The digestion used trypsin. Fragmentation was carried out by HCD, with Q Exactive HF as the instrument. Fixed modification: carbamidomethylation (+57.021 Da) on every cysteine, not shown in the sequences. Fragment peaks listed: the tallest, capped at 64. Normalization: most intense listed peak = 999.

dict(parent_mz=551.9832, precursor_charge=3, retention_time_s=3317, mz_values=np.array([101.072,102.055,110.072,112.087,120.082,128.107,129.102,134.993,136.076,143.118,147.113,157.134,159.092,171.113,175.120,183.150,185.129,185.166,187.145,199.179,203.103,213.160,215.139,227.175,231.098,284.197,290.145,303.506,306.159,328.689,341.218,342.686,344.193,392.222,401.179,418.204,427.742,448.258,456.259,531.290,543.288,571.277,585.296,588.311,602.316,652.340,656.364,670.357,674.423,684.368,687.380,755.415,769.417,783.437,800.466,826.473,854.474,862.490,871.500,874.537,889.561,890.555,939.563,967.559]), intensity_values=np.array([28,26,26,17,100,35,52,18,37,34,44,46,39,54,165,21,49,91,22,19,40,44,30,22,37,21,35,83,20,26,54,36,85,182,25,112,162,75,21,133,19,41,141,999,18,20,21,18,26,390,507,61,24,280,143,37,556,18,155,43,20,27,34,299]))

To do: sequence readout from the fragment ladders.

Precursor m/z = 551.9832, charge = 3+, neutral mass = 1652.928 Da.

y ions read from the C-terminal end; the starting point is water plus a proton (19.018):
y1 175.120: +156.102 = R
y2 290.145: +115.025 = D
y3 418.204: +128.059 = Q
y4 531.290: +113.086 = L/I
y5 588.311: +57.021 = G
y6 687.380: +99.069 = V
y7 800.466: +113.086 = L/I
y8 871.500: +71.034 = A
Going from the last y ion to the whole peptide (MH+): 782.44 = an open gap

Starting from a proton (1.007), the b series reads from the N-terminus:
b(n) 456.259: +455.252 = an open gap
b(n) 585.296: +129.037 = E
b(n) 684.368: +99.072 = V
b(n) 783.437: +99.069 = V
b(n) 854.474: +71.037 = A
b(n) 967.559: +113.085 = L/I

The steps fix (455.252 Da)EVVALVGLQDR, where a mass stands for residues that they leave open. L stands for leucine or isoleucine, which have the same mass.

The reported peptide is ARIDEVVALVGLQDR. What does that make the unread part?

455.252 = ARID (calculated 455.249)
Whole peptide: calculated 1652.921 Da, measured 1652.928.

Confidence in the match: 99%
Peak labels:
| m/z | ion |
|---|---|
| 101.072 | immonium Q |
| 102.055 | immonium E |
| 112.087 | immonium R-NH3 |
| 143.118 | internal-VA-CO |
| 157.134 | internal-AL-CO |
| 171.113 | internal-VA |
| 175.120 | y(1) |
| 185.129 | internal-AL |
| 185.166 | internal-LV-CO |
| 213.160 | internal-LV |
| 284.197 | internal-VAL |
| 290.145 | y(2) |
| 341.218 | internal-ALVG |
| 342.686 | b(6)^2+ |
| 344.193 | y(6)^2+ |
| 392.222 | b(7)^2+ |
| 401.179 | y(3)-NH3 |
| 418.204 | y(3) |
| 427.742 | b(8)^2+ |
| 456.259 | b(4) |
| 531.290 | y(4) |
| 585.296 | b(5) |
| 588.311 | y(5) |
| 670.357 | y(6)-NH3 |
| 684.368 | b(6) |
| 687.380 | y(6) |
| 783.437 | b(7) |
| 800.466 | y(7) |
| 854.474 | b(8) |
| 871.500 | y(8) |
| 939.563 | a(9) |
| 967.559 | b(9) |